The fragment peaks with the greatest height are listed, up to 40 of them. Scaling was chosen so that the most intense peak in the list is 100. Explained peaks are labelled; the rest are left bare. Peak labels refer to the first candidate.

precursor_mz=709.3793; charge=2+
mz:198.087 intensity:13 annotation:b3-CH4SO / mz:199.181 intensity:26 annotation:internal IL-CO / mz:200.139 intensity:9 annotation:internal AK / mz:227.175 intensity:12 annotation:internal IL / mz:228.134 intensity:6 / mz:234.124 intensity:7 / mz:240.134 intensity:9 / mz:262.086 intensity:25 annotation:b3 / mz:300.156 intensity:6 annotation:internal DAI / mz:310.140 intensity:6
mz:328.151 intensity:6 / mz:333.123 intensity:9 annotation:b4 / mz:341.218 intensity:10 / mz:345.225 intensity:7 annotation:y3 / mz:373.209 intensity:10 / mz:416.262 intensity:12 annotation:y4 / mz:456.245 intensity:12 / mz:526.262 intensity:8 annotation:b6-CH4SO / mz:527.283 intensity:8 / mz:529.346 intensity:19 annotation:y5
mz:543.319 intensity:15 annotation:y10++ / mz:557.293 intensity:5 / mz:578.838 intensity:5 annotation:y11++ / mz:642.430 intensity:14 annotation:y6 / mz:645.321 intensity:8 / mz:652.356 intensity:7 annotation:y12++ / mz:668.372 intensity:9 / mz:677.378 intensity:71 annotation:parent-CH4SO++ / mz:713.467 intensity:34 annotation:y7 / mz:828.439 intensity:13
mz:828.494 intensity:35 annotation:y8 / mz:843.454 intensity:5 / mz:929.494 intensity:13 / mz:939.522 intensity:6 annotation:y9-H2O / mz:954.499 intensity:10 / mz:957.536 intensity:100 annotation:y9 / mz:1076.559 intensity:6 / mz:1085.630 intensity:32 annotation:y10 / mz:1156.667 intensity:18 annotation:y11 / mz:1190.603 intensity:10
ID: GGM[+15.9949]AKEDAILAAVR, near certain
Modified residues: oxidation on M3
Molecular formula: C59H104N18O20S
Calculated mass: 1416.7395 Da
Explained intensity: 76%
Bond coverage: 10 of 13
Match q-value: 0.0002
Protein match: Glutamine synthetase (glnA, Q8KCK4)
Protein positions: 494-507
Taxon: Chlorobaculum tepidum
Termini: one end was not made by the enzyme
Order taken from the database: A12-R14

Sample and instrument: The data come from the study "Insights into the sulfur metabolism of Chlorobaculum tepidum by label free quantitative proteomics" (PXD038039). Species of origin: Chlorobaculum tepidum TLS. The peptides come from proteins digested with trypsin. For these spectra the fragmentation method was HCD.